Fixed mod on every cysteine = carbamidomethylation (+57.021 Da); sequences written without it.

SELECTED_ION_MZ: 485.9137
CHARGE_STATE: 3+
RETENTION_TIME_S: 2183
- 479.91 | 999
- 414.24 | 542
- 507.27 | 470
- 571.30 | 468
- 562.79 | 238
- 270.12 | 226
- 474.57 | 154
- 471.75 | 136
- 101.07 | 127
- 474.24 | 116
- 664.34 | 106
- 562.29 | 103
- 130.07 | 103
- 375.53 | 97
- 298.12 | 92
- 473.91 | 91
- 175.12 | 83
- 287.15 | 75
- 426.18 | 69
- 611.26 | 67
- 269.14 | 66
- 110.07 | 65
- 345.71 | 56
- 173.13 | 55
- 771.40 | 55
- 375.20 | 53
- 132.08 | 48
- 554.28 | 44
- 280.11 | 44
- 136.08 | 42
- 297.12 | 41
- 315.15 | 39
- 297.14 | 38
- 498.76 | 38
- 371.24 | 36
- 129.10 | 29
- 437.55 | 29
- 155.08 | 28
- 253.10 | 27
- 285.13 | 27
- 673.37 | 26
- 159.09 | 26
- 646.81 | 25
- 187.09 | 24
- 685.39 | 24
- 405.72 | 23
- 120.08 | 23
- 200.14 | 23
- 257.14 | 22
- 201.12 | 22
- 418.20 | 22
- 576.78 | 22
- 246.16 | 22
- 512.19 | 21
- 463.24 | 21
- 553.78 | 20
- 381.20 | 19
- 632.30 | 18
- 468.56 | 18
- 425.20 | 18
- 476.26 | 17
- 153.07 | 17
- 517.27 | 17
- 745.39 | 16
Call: QWQADHYRPVR, probability 0.99
Precursor error: +1.7 ppm
Intensity explained: 70%
Backbone bonds with an ion: 8 of 10
Protein match: Ucr-1 (WBGene00111182, A0A2A6CQV5)
Protein positions: 188-198
Species: Pristionchus pacificus
Stretches of unproven order: Y7-R8, P9-V10
Ion assignments:
ion	m/z
a1	101.07
H immonium	110.07
Y immonium	136.08
W immonium	159.09
y1	175.12
a2	287.15
b2-H2O	297.14
b2-NH3	298.12
b2	315.15
y5++	345.71
y3	371.24
y9+++	381.20
y6-NH3++	405.72
y6++	414.24
b3-NH3	426.18
y7-NH3++	463.24
y7++	471.75
p-H2O+++	479.91
y8-NH3++	498.76
y8++	507.27
y9-H2O++	562.29
y9-NH3++	562.79
y9++	571.30
b5-H2O	611.26
b10-H2O++	632.30
y10++	664.34

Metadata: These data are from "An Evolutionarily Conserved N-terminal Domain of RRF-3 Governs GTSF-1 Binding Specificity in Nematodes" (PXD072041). Species in the dataset: Caenorhabditis briggsae and Pristionchus pacificus. Sample conditions: material: whole animals (gravid adults); genotype: wild type; treatment: IgG control (rabbit IgG); time: adult; extract: immunoprecipitation. The digesting enzyme was trypsin. The peptide ions were fragmented by HCD; the mass spectrometer was Q Exactive Plus.